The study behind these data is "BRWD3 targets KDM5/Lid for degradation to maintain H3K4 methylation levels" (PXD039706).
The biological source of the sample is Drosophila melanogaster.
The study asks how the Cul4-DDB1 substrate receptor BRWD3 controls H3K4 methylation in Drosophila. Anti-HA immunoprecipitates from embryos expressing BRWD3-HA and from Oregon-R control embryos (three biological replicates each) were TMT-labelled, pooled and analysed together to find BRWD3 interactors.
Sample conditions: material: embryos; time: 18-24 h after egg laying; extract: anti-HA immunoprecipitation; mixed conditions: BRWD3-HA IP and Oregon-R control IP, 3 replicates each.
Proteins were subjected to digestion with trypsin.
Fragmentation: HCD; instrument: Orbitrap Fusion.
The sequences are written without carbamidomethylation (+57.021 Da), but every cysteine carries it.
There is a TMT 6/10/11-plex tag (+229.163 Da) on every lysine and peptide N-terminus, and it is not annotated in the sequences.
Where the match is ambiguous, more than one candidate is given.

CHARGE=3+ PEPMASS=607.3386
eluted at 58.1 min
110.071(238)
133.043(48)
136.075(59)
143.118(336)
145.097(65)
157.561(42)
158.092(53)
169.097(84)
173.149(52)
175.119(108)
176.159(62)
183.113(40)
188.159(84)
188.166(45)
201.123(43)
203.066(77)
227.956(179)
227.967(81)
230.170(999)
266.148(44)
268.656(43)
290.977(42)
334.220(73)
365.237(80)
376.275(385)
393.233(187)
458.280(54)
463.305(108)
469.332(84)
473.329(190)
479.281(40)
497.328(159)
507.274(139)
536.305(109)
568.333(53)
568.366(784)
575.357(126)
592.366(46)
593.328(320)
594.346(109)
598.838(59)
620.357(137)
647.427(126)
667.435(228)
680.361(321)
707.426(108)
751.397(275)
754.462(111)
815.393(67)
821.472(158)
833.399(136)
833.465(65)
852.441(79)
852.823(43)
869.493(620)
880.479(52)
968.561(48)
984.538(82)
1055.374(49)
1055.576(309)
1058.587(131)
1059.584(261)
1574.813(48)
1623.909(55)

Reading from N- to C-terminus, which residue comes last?
K, that is, lysine.

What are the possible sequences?
GPLAVSDVTASGCK 99%

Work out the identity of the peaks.
133.04 [imm C(cam)], 230.17 [cleaved tag], 268.66 [y2 2+], 376.28 [y1], 469.33 [a3], 497.33 [b3], 536.31 [y2], 568.37 [b4], 593.33 [y3], 667.44 [b5], 680.36 [y4], 751.40 [y5], 754.46 [b6], 852.44 [y6], 869.49 [b7], 968.56 [b8]

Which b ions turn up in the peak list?
b3, b4, b5, b6, b7 and b8.

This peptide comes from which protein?
Bent, isoform F (bt, D1YSG0), residues 2702 to 2715 (other genes whose proteins hold it: 1).

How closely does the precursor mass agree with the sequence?
We calculate m/z 607.3378, so the error is +1.3 ppm.